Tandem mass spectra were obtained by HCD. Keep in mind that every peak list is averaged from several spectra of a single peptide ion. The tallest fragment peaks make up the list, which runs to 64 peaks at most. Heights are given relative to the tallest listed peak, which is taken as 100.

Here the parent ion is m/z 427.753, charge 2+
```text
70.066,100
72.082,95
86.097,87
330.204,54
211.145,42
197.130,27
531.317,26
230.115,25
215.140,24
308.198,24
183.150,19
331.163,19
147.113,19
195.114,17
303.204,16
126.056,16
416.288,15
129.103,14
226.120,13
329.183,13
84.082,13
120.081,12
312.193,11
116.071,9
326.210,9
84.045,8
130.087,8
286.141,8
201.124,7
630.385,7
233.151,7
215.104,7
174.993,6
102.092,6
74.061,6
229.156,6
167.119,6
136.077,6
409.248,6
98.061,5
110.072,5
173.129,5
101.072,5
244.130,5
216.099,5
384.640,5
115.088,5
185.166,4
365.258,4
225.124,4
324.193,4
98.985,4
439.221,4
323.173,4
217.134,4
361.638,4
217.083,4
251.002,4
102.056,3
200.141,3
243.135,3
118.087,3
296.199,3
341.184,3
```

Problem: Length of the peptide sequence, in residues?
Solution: Residue count: 8.

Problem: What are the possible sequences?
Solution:
1. Q[Gln->pyro-Glu]LVDLGVK (prob. 99%)

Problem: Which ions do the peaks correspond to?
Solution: 147.113 [y(1)] | 303.204 [y(3)] | 416.288 [y(4)] | 531.317 [y(5)] | 630.385 [y(6)] | 225.124 [b(2)] | 324.193 [b(3)] | 439.221 [b(4)] | 129.103 [y(1)-18] | 130.087 [y(1)-17] | 229.156 [y(2)-17] | 84.045 [a(1)] | 197.130 [a(2)] | 296.199 [a(3)] | 286.141 [int DLG] | 72.082 [Imm-V] | 84.082 [Imm-K-17] | 86.097 [Imm-L/I]

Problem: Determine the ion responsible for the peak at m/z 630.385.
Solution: m/z 630.385 corresponds to y(6), i.e. the last 6 residues (VDLGVK), charge 1+.